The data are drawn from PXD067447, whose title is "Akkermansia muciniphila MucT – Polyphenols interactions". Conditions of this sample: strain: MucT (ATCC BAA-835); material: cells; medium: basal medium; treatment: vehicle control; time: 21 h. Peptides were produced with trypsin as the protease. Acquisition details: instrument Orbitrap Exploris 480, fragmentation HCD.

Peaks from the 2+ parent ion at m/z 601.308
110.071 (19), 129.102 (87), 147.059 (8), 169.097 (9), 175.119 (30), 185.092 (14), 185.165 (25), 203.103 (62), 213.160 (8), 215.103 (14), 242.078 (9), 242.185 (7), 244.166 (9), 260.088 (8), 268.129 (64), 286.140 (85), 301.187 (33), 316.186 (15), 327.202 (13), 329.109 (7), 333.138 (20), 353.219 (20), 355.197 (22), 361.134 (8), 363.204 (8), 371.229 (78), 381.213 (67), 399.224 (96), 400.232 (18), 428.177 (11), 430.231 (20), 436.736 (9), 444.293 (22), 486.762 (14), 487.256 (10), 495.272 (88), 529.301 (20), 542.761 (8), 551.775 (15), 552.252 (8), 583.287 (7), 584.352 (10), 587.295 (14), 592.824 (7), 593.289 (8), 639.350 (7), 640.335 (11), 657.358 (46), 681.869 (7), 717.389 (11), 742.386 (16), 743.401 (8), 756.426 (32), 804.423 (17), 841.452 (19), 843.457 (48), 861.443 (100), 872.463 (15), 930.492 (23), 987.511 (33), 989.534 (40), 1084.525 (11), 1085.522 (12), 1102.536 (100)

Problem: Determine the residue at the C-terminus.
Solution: The residue is lysine (K).

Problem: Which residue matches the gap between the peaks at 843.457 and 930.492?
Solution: The difference is 87.035, which corresponds to serine (S), residue mass 87.032.

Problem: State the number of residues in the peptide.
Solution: The peptide is 12 residues long.

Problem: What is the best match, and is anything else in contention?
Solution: {"VN(+0.98)GSSVQVEGPK": "high"}

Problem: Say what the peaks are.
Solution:
y11 1102.536
y1-H2O 129.102
int. VEG 286.140
int. VEG-H2O 268.129
y8 843.457
y6 657.358
y3 301.187
y10 987.511
y7 756.426
y9 930.492
y5 529.301
y4 430.231
y11(2+) 551.775
b2 215.103
int. VQV 327.202
y11-NH3 1085.522
b5-H2O 428.177
y6-NH3 640.335
y11-H2O 1084.525
int. N(+0.98)GS-H2O 242.078
y2 244.166
int. N(+0.98)GS 260.088
y6-H2O 639.350

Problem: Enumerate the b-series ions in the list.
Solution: b2.

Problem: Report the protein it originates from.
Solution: Large ribosomal subunit protein uL6 (rplF, B2UQM5), residues 19 to 30.